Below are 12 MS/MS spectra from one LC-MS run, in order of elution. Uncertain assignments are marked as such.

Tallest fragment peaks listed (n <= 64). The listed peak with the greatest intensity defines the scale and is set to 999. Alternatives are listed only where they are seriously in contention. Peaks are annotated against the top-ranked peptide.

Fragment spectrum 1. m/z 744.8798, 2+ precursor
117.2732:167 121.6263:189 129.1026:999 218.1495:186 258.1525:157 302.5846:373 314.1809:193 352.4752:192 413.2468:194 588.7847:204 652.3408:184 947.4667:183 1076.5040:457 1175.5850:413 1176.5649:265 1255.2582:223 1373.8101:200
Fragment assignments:
y2 218.1495
y8 947.4667
y9 1076.5040
y10 1175.5850
y11(2+) 652.3408
b3 314.1809
b4 413.2468
y1-H2O 129.1026
Proposed sequence: GQKVEVDEEKEAK (0.90)

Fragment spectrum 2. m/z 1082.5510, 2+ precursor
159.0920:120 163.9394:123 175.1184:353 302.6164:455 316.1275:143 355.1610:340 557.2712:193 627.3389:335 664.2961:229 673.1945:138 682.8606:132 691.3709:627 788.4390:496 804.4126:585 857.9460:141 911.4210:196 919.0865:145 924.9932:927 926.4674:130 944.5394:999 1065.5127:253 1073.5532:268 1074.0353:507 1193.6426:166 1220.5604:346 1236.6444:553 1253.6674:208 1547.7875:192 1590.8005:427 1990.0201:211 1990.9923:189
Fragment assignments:
y1 175.1184
y7 788.4390
y8 944.5394
y11 1253.6674
y11(2+) 627.3389
y12(2+) 691.3709
y14(2+) 804.4126
y17(2+) 924.9932
b2 316.1275
b5 557.2712
b8 911.4210
b11 1220.5604
y11-NH3 1236.6444
y12-NH3(2+) 682.8606
y14-NH3 1590.8005
prec-H2O(2+) 1073.5532
prec-NH3(2+) 1074.0353
internal-PEQ 355.1610
internal-PEQPPD 664.2961
imm(W) 159.0920
Proposed sequence: WEAGLPEQPPDRPFAGLQR (0.90)

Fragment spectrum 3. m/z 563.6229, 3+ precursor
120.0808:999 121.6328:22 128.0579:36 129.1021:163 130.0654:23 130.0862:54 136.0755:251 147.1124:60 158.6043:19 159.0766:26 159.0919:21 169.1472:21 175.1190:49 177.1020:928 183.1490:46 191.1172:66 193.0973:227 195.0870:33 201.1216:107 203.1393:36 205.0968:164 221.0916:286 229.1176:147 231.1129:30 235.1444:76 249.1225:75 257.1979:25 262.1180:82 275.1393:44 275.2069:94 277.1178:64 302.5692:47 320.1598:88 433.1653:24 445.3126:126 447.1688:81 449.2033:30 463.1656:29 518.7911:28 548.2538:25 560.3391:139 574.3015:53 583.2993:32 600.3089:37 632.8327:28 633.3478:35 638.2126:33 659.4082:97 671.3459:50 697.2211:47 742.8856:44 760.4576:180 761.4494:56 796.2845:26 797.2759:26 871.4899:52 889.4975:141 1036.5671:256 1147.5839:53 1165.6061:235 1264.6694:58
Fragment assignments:
y1 147.1124
y2 275.2069
y4 445.3126
y5 560.3391
y6 659.4082
y7 760.4576
y8 889.4975
y9 1036.5671
y9(2+) 518.7911
y10 1165.6061
y11 1264.6694
y13(2+) 742.8856
b2 205.0968
b3 262.1180
y1-H2O 129.1021
y1-NH3 130.0862
y2-H2O 257.1979
y8-H2O 871.4899
y10-H2O(2+) 574.3015
a2 177.1020
internal-GY-CO 193.0973
internal-TV 201.1216
internal-GY 221.0916
internal-VE 229.1176
internal-EF-CO 249.1225
internal-EF 277.1178
internal-GYV 320.1598
internal-GYVE 449.2033
imm(F) 120.0808
imm(Y) 136.0755
Proposed sequence: GFGYVEFETVDGLKK (0.99)

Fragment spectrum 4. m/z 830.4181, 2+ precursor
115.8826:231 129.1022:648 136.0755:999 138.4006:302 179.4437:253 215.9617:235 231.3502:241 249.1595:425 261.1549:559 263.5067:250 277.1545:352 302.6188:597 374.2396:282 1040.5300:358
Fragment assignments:
y3 261.1549
y4 374.2396
y9 1040.5300
b2 277.1545
y1-H2O 129.1022
a2 249.1595
imm(Y) 136.0755
Proposed sequence: YLNTQVQEFYIGGK (0.90)

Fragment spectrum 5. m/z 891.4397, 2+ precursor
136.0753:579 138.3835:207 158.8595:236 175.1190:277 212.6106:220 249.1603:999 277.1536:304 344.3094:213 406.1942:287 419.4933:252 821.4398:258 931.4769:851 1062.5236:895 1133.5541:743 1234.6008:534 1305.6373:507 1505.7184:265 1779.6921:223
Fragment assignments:
y1 175.1190
y8 931.4769
y9 1062.5236
y10 1133.5541
y11 1234.6008
y12 1305.6373
y14 1505.7184
b2 277.1536
b3 406.1942
a2 249.1603
imm(Y) 136.0753
Proposed sequence: YIEAATAMGQITEVER (0.99)

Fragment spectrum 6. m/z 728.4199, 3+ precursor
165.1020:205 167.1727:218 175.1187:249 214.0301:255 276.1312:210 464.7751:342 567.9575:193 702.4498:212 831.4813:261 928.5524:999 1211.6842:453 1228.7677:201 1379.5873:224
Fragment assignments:
y1 175.1187
y6 702.4498
y7 831.4813
y8 928.5524
y8(2+) 464.7751
y11 1211.6842
b2 276.1312
Proposed sequence: FQQVLVKEPSVPETISILR (0.90)

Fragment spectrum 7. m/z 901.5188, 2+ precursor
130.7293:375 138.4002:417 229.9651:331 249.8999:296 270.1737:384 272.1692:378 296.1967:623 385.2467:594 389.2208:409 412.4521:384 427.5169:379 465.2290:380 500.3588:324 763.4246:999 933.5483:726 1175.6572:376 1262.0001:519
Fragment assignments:
y6 763.4246
y8 933.5483
y10 1175.6572
b4 385.2467
b3-H2O 296.1967
internal-PYK 389.2208
Proposed sequence: ISIALEELGLPYKVEK (0.90)

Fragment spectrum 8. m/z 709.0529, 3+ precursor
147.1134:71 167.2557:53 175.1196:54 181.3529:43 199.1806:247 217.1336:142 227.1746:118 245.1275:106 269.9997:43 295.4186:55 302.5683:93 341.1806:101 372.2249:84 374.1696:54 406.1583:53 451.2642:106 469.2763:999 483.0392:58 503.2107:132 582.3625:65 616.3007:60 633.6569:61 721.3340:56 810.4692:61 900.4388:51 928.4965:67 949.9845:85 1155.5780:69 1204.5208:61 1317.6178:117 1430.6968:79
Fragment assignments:
y1 147.1134
y4 372.2249
y5 469.2763
y6 582.3625
y8 810.4692
y11 1155.5780
y17(2+) 949.9845
y17(3+) 633.6569
b2 227.1746
b12 1430.6968
a2 199.1806
internal-PF-CO 217.1336
internal-PF 245.1275
internal-PFE 374.1696
internal-FEE 406.1583
internal-PFEE 503.2107
Proposed sequence: ILPFEEIKTEDDLIPPGAK (0.90)

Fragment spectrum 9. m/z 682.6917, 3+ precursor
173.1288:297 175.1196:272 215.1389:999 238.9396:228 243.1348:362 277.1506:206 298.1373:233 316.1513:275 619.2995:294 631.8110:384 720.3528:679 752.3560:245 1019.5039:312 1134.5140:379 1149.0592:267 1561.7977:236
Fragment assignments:
y6 619.2995
y7 720.3528
y10 1019.5039
y11 1134.5140
y12(2+) 631.8110
b2 243.1348
a2 215.1389
internal-LDS-H2O 298.1373
internal-LDS 316.1513
Proposed sequence: ELLDSLLKDEGLTANESAK (0.90)

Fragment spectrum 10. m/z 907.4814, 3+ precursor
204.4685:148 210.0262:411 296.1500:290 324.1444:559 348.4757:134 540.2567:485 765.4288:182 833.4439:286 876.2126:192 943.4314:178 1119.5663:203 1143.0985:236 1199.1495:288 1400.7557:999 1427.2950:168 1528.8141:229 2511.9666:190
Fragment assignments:
y10 1119.5663
y13 1400.7557
y22(2+) 1199.1495
b2 324.1444
b9(2+) 540.2567
a2 296.1500
Proposed sequence: HWIAESFAHLKPIAGVNEAVDFIR (0.60)

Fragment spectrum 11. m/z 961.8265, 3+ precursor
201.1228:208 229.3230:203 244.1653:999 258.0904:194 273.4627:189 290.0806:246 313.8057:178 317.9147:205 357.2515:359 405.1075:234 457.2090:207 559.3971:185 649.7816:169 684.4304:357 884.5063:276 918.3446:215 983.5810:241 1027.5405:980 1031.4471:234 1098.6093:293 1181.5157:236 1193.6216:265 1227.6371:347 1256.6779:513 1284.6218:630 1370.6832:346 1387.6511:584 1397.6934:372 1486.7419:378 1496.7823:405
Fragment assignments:
y2 244.1653
y3 357.2515
y8 884.5063
y9 983.5810
y10 1098.6093
y11 1227.6371
y12 1387.6511
y13 1486.7419
b6 684.4304
b10 1027.5405
b12 1284.6218
b13 1397.6934
b14 1496.7823
internal-VT 201.1228
internal-PC[Carbamidomethyl] 258.0904
internal-C[Carbamidomethyl]E 290.0806
internal-C[Carbamidomethyl]ED 405.1075
Proposed sequence: KVTLELGGNDPC[Carbamidomethyl]IVC[Carbamidomethyl]EDVDIDAIIPK (0.90)

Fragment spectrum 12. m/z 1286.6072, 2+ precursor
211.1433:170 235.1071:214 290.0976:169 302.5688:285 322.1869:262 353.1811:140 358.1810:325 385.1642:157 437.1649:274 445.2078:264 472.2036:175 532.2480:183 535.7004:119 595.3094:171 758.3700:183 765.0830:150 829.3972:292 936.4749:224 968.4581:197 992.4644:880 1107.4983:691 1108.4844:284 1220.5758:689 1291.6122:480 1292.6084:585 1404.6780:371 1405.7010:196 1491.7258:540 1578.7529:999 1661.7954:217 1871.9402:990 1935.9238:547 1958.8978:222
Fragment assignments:
y2 322.1869
y4 595.3094
y5 758.3700
y6 829.3972
y7 992.4644
y8 1107.4983
y9 1220.5758
y10 1291.6122
y11 1404.6780
y12 1491.7258
y13 1578.7529
y16 1935.9238
y16(2+) 968.4581
b2 235.1071
b4 437.1649
y14-CH4SO 1661.7954
y16-CH4SO 1871.9402
y16-CH4SO(2+) 936.4749
b5-H2O 532.2480
internal-PL 211.1433
internal-SSD 290.0976
internal-PLM[Oxidation] 358.1810
internal-SPLM[Oxidation] 445.2078
y10 iso1 1292.6084
Proposed sequence: FSSDLSPLM[Oxidation]SSLALDYAYC[Carbamidomethyl]IFR (0.99)

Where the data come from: Sample: Aspergillus brasiliensis CBS 101740. Experimental condition: strain: CBS 101740; material: conidia; treatment: untreated control; dose: 0 J/cm2. The enzyme used for digestion was trypsin. Instrument: Q Exactive HF.